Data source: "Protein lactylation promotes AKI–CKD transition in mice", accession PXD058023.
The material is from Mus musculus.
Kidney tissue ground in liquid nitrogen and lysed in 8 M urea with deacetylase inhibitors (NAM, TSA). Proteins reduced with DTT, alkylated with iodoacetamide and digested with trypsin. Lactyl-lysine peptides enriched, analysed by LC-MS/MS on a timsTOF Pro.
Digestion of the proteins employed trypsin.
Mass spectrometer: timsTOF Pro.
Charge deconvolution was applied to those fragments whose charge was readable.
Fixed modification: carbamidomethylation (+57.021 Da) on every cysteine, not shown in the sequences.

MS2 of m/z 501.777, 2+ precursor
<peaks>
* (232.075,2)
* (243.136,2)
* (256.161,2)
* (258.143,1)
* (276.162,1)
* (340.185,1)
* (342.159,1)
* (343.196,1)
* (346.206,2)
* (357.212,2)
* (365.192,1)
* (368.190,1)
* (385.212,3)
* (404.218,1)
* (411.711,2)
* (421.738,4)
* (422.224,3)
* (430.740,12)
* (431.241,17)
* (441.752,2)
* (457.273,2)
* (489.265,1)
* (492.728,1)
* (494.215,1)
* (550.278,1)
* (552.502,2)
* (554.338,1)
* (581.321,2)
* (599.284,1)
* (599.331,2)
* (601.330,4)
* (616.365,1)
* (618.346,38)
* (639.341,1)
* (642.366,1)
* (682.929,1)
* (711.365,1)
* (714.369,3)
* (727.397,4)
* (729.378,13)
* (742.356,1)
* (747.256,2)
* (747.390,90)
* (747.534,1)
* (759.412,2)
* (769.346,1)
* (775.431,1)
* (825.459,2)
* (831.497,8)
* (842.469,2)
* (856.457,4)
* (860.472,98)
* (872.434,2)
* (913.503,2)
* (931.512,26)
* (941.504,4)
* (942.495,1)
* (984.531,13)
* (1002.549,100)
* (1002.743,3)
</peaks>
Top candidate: AALEK(hib)QEK
Certainty: fairly high, 90%
Lower-ranked matches: none
Mods: hydroxyisobutyrylation on K5
Backbone bonds with an ion: 7 of 7
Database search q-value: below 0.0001
Species: Mus musculus
Precursor neutral mass: 1001.539 Da
Order taken from the database: none
Ion assignments: 404.218: y3, 618.346: y4, 747.390: y5, 860.472: y6, 430.740: y6(2+), 931.512: y7, 256.161: b3, 385.212: b4, 599.331: b5, 727.397: b6, 856.457: b7, 258.143: y2-H2O, 601.330: y4-NH3, 729.378: y5-H2O, 365.192: y5-H2O(2+), 842.469: y6-H2O, 421.738: y6-H2O(2+), 422.224: y6-NH3(2+), 913.503: y7-H2O, 581.321: b5-H2O, 357.212: a4, 1002.549: precursor, 243.136: int. LE, 343.196: int. K(hib)Q